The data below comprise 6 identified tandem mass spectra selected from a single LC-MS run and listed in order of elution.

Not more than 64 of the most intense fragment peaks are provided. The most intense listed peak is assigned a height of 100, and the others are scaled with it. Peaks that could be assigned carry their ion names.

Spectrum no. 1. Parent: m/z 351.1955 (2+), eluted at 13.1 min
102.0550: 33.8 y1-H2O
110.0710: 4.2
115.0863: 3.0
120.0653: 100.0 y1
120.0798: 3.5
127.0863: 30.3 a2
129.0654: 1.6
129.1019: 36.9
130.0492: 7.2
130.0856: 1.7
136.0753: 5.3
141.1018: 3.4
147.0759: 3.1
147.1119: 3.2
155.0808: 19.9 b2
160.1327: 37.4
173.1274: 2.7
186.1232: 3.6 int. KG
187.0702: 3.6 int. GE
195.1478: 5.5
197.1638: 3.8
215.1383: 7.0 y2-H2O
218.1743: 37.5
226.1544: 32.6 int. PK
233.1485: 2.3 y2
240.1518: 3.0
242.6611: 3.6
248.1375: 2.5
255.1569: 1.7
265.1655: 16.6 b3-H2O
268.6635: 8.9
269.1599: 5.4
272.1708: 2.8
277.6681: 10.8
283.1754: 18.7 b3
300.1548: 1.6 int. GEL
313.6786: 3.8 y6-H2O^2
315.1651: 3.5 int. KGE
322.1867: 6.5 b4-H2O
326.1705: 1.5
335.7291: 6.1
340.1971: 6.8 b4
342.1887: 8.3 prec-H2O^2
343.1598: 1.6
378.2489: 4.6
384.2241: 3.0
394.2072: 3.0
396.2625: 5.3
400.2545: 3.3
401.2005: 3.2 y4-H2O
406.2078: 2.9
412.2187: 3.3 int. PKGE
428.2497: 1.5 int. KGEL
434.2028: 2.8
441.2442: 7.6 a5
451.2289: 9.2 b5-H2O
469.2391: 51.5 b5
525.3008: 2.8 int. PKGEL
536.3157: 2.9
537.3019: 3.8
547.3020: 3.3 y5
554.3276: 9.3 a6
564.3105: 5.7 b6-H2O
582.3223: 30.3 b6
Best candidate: GPKGELT (prob. 0.95)
Modifications: none
Formula: C30H52N8O11
Cleavage: one end was not made by the enzyme

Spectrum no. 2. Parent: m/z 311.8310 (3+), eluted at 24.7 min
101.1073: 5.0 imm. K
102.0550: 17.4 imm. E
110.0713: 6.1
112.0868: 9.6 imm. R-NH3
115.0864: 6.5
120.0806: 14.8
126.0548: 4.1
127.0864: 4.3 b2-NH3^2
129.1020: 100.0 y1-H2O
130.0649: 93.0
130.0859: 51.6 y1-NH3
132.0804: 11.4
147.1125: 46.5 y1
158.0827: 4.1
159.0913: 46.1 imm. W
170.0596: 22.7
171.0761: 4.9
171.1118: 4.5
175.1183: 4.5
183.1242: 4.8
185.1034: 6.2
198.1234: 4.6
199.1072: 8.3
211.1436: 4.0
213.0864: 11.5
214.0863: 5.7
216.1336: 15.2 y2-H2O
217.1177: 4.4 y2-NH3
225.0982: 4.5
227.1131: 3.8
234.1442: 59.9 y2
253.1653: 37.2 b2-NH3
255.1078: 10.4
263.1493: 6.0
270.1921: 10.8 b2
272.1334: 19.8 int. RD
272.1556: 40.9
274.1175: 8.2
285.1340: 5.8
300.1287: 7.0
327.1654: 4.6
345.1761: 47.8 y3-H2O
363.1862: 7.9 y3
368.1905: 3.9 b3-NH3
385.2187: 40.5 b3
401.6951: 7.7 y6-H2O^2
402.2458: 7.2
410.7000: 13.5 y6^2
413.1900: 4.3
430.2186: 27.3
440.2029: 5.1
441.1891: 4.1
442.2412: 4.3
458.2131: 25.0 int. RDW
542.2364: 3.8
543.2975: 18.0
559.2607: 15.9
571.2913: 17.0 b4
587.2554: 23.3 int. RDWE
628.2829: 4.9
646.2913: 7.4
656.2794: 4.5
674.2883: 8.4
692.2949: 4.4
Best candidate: IRDWESK (prob. 0.99)
Modifications: none
Formula: C41H64N12O13
Cleavage: one end was not made by the enzyme

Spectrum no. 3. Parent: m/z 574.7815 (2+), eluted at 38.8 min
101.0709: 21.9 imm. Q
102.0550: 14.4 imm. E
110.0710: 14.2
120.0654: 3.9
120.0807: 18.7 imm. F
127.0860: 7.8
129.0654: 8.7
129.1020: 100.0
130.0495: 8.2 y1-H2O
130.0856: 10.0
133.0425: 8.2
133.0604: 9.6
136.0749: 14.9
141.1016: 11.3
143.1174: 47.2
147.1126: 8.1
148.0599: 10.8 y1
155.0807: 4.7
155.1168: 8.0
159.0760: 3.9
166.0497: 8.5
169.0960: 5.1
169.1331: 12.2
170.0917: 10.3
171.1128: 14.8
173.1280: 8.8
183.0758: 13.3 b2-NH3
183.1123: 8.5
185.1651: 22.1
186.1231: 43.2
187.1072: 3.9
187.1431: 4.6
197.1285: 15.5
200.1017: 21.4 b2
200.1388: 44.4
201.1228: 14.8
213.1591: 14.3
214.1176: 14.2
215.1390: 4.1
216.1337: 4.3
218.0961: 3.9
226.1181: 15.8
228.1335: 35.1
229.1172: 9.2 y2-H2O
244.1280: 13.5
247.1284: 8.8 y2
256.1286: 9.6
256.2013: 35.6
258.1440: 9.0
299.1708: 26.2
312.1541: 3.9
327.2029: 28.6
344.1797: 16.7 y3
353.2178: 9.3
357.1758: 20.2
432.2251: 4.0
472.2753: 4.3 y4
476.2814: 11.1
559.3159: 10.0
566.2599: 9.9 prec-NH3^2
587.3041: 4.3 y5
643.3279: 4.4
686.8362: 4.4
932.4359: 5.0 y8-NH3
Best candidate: AQQSFDKPVE (prob. 0.90)
Modifications: none
Formula: C50H77N13O18
Cleavage: one end was not made by the enzyme

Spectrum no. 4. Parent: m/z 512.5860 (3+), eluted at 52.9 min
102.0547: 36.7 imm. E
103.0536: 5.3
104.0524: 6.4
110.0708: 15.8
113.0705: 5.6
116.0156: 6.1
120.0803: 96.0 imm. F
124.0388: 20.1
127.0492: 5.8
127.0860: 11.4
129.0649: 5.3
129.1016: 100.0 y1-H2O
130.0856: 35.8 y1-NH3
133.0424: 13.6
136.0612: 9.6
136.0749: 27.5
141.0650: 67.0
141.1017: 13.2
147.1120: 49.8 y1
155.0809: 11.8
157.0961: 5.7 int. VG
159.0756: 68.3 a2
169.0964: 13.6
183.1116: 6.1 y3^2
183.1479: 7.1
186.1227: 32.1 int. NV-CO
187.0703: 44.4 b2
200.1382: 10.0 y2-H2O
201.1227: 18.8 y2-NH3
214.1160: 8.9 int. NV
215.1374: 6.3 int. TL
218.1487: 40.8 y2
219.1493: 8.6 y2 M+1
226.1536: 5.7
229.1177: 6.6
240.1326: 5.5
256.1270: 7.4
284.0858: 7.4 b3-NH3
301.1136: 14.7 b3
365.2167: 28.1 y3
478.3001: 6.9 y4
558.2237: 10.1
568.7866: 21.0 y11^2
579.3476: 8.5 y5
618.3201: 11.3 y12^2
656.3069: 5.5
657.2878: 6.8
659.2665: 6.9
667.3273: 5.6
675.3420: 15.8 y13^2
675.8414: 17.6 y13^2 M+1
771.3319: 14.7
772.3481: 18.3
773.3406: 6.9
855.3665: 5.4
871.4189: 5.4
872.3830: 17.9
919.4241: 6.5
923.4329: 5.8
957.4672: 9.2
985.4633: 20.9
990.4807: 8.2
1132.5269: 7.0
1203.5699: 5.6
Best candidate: GENVGRGGDDTLFAK (prob. 0.99)
Modifications: none
Formula: C64H102N20O24
Cleavage: one end was not made by the enzyme

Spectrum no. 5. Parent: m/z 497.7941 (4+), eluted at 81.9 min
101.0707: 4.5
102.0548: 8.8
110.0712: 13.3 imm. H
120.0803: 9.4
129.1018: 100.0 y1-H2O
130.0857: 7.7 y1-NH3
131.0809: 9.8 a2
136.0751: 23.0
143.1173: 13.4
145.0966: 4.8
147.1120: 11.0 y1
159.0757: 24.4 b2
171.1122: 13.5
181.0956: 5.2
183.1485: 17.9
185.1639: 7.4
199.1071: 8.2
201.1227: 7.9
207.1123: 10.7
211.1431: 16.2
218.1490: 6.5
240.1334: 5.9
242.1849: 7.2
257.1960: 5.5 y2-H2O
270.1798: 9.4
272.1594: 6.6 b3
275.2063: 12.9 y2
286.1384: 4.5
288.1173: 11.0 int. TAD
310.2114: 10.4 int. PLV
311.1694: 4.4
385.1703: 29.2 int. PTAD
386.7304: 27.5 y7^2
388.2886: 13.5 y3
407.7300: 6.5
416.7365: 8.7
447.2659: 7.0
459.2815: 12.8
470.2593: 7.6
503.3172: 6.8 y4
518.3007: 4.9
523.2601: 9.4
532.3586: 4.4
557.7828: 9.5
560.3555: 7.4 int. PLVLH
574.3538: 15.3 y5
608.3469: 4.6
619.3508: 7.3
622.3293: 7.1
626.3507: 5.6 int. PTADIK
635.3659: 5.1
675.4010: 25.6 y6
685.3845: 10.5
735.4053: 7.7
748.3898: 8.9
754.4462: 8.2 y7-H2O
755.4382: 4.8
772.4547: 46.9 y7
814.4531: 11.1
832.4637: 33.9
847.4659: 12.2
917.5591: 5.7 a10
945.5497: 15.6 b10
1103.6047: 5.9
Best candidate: TGLPLVLHGGTGIPTADIKK (prob. 0.99)
Modifications: none
Formula: C90H154N24O26
Cleavage: one end was not made by the enzyme

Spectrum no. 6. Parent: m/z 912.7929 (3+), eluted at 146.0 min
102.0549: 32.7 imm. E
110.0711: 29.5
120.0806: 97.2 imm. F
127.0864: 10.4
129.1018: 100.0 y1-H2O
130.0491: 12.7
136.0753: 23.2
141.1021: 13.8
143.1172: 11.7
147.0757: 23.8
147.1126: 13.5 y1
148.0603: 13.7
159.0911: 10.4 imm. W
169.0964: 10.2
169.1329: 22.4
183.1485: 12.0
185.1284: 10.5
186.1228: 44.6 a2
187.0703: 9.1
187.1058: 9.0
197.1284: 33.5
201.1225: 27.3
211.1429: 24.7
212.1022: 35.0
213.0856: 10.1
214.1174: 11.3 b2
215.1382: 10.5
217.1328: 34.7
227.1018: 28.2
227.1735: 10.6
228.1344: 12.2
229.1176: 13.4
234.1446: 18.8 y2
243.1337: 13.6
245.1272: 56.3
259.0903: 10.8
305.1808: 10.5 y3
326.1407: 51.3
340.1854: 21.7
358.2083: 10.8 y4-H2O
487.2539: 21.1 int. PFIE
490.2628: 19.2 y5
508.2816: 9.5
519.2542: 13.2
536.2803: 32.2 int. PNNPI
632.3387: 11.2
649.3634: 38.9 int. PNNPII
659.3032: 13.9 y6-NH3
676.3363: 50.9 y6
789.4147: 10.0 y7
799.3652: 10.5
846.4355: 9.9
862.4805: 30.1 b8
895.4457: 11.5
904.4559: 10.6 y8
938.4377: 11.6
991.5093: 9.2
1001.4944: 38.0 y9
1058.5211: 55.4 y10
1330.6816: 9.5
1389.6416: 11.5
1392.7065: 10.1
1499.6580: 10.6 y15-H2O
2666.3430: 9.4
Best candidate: NVPNNPIIPFIEGDGTGPDIWNAASK (prob. 0.90)
Modifications: none
Formula: C123H186N32O39
Cleavage: one end was not made by the enzyme

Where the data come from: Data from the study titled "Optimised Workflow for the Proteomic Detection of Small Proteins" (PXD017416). In terms of species, the sample is from Bacillus subtilis subsp. subtilis str. 168. Experimental condition: strain: 168 trp+; material: cells (intracellular proteins); extract: Lys-C digest; method: Q Exactive, HCD. Fragmentation by HCD.